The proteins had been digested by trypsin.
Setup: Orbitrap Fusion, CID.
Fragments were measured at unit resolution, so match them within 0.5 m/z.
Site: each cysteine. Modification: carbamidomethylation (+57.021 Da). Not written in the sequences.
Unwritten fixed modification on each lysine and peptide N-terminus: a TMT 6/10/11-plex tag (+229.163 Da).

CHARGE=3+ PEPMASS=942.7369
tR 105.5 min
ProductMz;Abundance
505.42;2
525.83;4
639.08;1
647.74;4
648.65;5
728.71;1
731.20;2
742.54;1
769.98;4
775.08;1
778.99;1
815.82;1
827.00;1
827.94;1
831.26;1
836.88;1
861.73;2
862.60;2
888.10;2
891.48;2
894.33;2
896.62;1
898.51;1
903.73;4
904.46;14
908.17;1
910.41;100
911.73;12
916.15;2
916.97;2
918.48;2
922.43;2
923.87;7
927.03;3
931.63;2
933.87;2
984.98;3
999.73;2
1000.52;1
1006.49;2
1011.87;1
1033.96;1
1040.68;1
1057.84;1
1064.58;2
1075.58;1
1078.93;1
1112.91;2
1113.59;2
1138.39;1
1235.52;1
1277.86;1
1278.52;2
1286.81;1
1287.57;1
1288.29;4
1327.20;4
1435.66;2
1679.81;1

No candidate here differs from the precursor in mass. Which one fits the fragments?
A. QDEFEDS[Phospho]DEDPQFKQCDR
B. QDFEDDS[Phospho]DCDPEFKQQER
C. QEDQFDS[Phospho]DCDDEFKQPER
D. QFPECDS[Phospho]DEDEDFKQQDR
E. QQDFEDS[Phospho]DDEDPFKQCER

QFPECDS[Phospho]DEDEDFKQQDR (D).

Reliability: near certain
Fragment annotation: y6++ (525.83), y8++ (647.74), y10++ (769.98), b6+ (1006.49), b8+ (1288.29), p-H3PO4+++ (910.41)